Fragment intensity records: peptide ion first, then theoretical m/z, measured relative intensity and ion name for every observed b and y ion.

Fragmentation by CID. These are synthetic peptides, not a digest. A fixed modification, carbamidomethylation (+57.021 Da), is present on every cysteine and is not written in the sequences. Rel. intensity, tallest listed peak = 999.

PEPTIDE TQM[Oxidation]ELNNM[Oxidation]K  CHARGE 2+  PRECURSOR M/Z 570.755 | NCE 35
230.114: 319 b2; 294.148: 55 y2; 377.149: 55 b3; 408.191: 153 y3;
456.202: 194 y7²⁺; 506.192: 291 b4; 520.231: 153 y8²⁺; 522.234: 361 y4;
619.276: 125 b5; 635.318: 236 y5; 733.319: 83 b6; 764.361: 305 y6;
847.361: 153 b7; 911.396: 999 y7; 994.397: 97 b8

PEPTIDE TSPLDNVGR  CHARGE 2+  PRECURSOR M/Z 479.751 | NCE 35
189.087: 30 b2; 385.711: 999 y7²⁺; 429.227: 20 y8²⁺; 445.252: 30 y4;
514.251: 20 b5; 560.279: 20 y5; 770.416: 130 y7

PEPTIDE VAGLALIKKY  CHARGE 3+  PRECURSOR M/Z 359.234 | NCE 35
171.113: 140 b2; 368.242: 20 y6²⁺; 453.295: 999 y8²⁺; 488.813: 629 y9²⁺

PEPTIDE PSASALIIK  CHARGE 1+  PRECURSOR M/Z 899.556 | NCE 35
343.161: 90 b4; 373.281: 50 y3; 414.198: 90 b5; 486.365: 90 y4;
527.282: 739 b6; 557.402: 50 y5; 640.366: 999 b7; 644.434: 60 y6;
715.471: 60 y7; 753.451: 629 b8; 802.503: 30 y8

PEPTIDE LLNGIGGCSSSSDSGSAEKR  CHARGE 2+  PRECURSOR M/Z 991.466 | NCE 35
303.214: 90 y2; 341.218: 40 b3; 398.240: 40 b4; 432.257: 80 y3;
503.294: 60 y4; 511.324: 50 b5; 512.239: 30 y10²⁺; 568.345: 20 b6;
590.326: 50 y5; 599.271: 20 y12²⁺; 647.347: 100 y6; 679.286: 30 y13²⁺;
707.797: 60 y14²⁺; 734.379: 979 y7; 736.308: 230 y15²⁺; 785.397: 20 b8;
792.850: 80 y16²⁺; 821.360: 539 y17²⁺; 849.406: 250 y8; 872.429: 60 b9;
878.382: 749 y18²⁺; 904.410: 40 b19²⁺; 934.924: 130 y19²⁺; 936.438: 220 y9;
959.461: 999 b10; 1023.470: 270 y10; 1110.502: 210 y11; 1133.526: 50 b12;
1197.534: 340 y12; 1248.552: 280 b13; 1357.565: 150 y13; 1392.606: 20 b15;
1414.586: 230 y14; 1471.608: 889 y15; 1479.638: 10 b16; 1550.675: 10 b17;
1584.692: 30 y16; 1641.713: 60 y17; 1679.718: 110 b18; 1755.756: 20 y18;
1807.813: 30 b19

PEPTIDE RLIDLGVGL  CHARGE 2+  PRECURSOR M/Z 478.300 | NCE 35
189.123: 440 y2; 288.192: 50 y3; 345.213: 70 y4; 383.277: 60 b3;
384.242: 130 b7²⁺; 412.753: 270 b8²⁺; 458.297: 40 y5; 498.303: 40 b4;
573.324: 50 y6; 611.388: 110 b5; 668.409: 140 b6; 767.477: 999 b7;
824.499: 220 b8

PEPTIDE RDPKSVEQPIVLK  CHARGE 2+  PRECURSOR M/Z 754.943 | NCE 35
260.197: 120 y2; 272.135: 659 b2; 342.195: 100 b6²⁺; 359.265: 200 y3;
369.188: 20 b3; 406.717: 10 b7²⁺; 413.755: 10 y7²⁺; 463.289: 20 y8²⁺;
470.746: 70 b8²⁺; 472.349: 30 y4; 497.283: 160 b4; 506.806: 10 y9²⁺;
519.272: 70 b9²⁺; 569.402: 500 y5; 570.853: 150 y10²⁺; 575.814: 280 b10²⁺;
584.315: 50 b5; 619.379: 60 y11²⁺; 625.349: 649 b11²⁺; 676.893: 40 y12²⁺;
681.891: 649 b12²⁺; 683.383: 160 b6; 697.461: 120 y6; 812.426: 430 b7;
826.503: 90 y7; 925.572: 90 y8; 940.485: 759 b8; 1012.604: 140 y9;
1037.537: 30 b9; 1150.621: 370 b10; 1237.751: 999 y11; 1249.690: 470 b11;
1352.778: 50 y12; 1362.774: 140 b12

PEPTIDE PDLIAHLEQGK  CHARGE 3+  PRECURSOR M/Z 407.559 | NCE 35
147.113: 10 y1; 204.134: 20 y2; 213.087: 150 b2; 287.663: 20 y5²⁺;
324.179: 280 b6²⁺; 326.171: 70 b3; 332.193: 50 y3; 356.193: 150 y6²⁺;
380.721: 30 b7²⁺; 391.711: 180 y7²⁺; 439.255: 30 b4; 445.243: 40 b8²⁺;
448.253: 200 y8²⁺; 461.235: 120 y4; 504.795: 719 y9²⁺; 509.272: 20 b9²⁺;
510.292: 90 b5; 537.783: 40 b10²⁺; 562.309: 999 y10²⁺; 574.320: 290 y5;
647.351: 60 b6; 711.378: 60 y6; 782.416: 90 y7; 895.500: 10 y8

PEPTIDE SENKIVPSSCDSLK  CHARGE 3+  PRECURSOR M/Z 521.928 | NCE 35
217.082: 40 b2; 336.190: 130 b6²⁺; 347.229: 20 y3; 355.163: 10 y6²⁺;
384.716: 40 b7²⁺; 428.232: 20 b8²⁺; 447.205: 999 y8²⁺; 459.220: 30 b4;
462.256: 20 y4; 471.748: 10 b9²⁺; 496.740: 40 y9²⁺; 572.304: 140 b5;
622.286: 30 y5; 671.372: 649 b6; 674.350: 120 y12²⁺; 709.319: 50 y6;
796.351: 40 y7; 893.403: 190 y8

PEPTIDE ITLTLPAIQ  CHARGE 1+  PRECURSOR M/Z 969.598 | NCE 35
428.250: 999 y4; 429.271: 60 b4; 541.334: 80 y5; 542.355: 120 b5;
642.382: 70 y6; 710.445: 180 b7; 755.466: 50 y7; 823.529: 490 b8;
856.514: 20 y8

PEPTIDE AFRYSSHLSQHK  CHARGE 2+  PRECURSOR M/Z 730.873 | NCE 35
284.172: 172 y2; 375.214: 103 b3; 412.230: 69 y3; 425.204: 69 b7²⁺;
481.746: 69 b8²⁺; 499.262: 241 y4; 525.262: 138 b9²⁺; 538.277: 69 b4;
589.291: 172 b10²⁺; 612.346: 276 y5; 621.821: 172 y10²⁺; 625.309: 138 b5;
657.821: 999 b11²⁺; 695.355: 172 y11²⁺; 712.341: 896 b6; 749.405: 172 y6;
836.437: 172 y7; 849.400: 344 b7; 923.469: 103 y8; 962.484: 896 b8;
1049.516: 138 b9; 1086.533: 207 y9; 1177.575: 758 b10; 1314.634: 138 b11

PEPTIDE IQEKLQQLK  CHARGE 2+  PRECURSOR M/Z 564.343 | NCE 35
242.150: 208 b2; 250.147: 42 b4²⁺; 260.197: 69 y2; 306.689: 28 b5²⁺;
370.719: 83 b6²⁺; 371.193: 166 b3; 379.250: 42 y6²⁺; 388.255: 69 y3;
434.748: 153 b7²⁺; 443.771: 28 y7²⁺; 491.290: 153 b8²⁺; 499.287: 999 b4;
507.801: 333 y8²⁺; 516.314: 222 y4; 612.372: 153 b5; 629.398: 375 y5;
740.430: 139 b6; 757.493: 333 y6; 868.489: 208 b7; 886.536: 985 y7;
981.573: 236 b8; 1014.594: 55 y8